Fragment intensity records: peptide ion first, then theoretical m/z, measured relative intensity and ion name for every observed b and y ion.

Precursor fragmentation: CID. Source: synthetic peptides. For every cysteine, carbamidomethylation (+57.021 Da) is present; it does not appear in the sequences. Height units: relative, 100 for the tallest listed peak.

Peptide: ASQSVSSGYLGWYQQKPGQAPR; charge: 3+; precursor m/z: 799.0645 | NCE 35
473.235 3 b5
586.812 3 y10^2+
625.342 3 y6
679.852 3 y11^2+
708.363 13 y12^2+
764.905 7 y13^2+
846.436 6 y14^2+
874.947 20 y15^2+
918.463 17 y16^2+
961.979 100 y17^2+
962.963 25 b18^2+
980.468 2 b10
1011.513 12 y18^2+
1055.029 23 y19^2+
1119.059 2 y20^2+

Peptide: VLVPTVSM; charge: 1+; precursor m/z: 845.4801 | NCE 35
312.228 2 b3
336.159 2 y3
510.329 14 b5
534.259 100 y5
609.397 48 b6
633.328 11 y6
696.429 7 b7

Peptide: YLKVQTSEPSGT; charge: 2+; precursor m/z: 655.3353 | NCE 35
264.119 2 y3
277.155 10 b2
361.172 91 y4
405.250 10 b3
410.732 2 b7^2+
490.214 15 y5
504.318 20 b4
517.262 4 y10^2+
523.779 9 b9^2+
567.295 12 b10^2+
573.804 9 y11^2+
577.246 21 y6
595.806 19 b11^2+
632.377 60 b5
678.294 31 y7
733.424 31 b6
806.353 14 y8
820.456 22 b7
905.421 29 y9
949.499 100 b8
1033.516 28 y10
1046.552 2 b9
1133.584 6 b10
1146.600 1 y11
1190.605 2 b11

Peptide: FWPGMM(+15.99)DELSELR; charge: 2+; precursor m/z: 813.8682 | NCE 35
334.155 3 b2
504.278 1 y4
647.294 100 y11^2+
740.334 2 y12^2+
746.404 1 y6
1293.581 12 y11

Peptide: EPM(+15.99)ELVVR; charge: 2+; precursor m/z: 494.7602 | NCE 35
175.119 38 y1
274.187 100 y2
373.256 71 y3
374.138 10 b3
381.713 36 y6^2+
430.239 3 y7^2+
486.340 79 y4
615.382 13 y5
616.265 7 b5
715.333 3 b6
762.418 2 y6

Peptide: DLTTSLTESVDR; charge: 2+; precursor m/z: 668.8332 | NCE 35
229.118 9 b2
290.146 13 y2
330.166 14 b3
353.672 1 y6^2+
389.214 15 y3
431.214 3 b4
453.730 1 y8^2+
476.246 48 y4
504.254 5 y9^2+
518.246 9 b5
554.778 45 y10^2+
605.289 42 y5
611.320 15 y11^2+
631.330 29 b6
706.337 100 y6
732.377 15 b7
819.421 38 y7
861.420 17 b8
906.453 47 y8
948.452 8 b9
1007.500 42 y9
1047.520 3 b10
1108.548 29 y10
1162.547 7 b11

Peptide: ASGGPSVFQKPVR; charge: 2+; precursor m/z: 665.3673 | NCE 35
273.119 2 b4
274.187 1 y2
370.172 2 b5
371.240 39 y3
387.735 2 y6^2+
437.269 3 y7^2+
457.204 2 b6
480.785 2 y8^2+
499.335 25 y4
528.777 3 b11^2+
529.311 30 y9^2+
556.273 6 b7
557.822 17 y10^2+
578.311 3 b12^2+
586.333 37 y11^2+
627.394 24 y5
629.849 17 y12^2+
703.341 2 b8
774.462 100 y6
831.400 5 b9
873.531 15 y7
959.495 6 b10
960.562 12 y8
1057.615 14 y9
1114.637 2 y10
1155.616 4 b12
1171.658 3 y11

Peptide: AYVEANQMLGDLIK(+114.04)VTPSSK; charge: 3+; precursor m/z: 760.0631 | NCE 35
235.108 9 b2
334.176 8 b3
418.230 19 y4
430.745 13 y7^2+
463.219 5 b4
487.287 7 y8^2+
519.277 20 y5
534.256 5 b5
543.830 4 y9^2+
601.343 3 y10^2+
618.346 17 y6
629.854 20 y11^2+
648.299 2 b6
686.396 10 y12^2+
751.916 2 y13^2+
776.357 2 b7
815.945 7 y14^2+
830.922 4 b14^2+
860.484 11 y7
872.967 25 y15^2+
880.456 5 b15^2+
907.398 4 b8
908.485 36 y16^2+
930.980 5 b16^2+
973.007 44 y17^2+
973.568 100 y8
1020.482 5 b9
1022.541 44 y18^2+
1023.022 81 b18^2+
1077.503 1 b10
1086.652 3 y9
1192.530 3 b11
1258.700 2 y11
1305.614 3 b12
1418.698 5 b13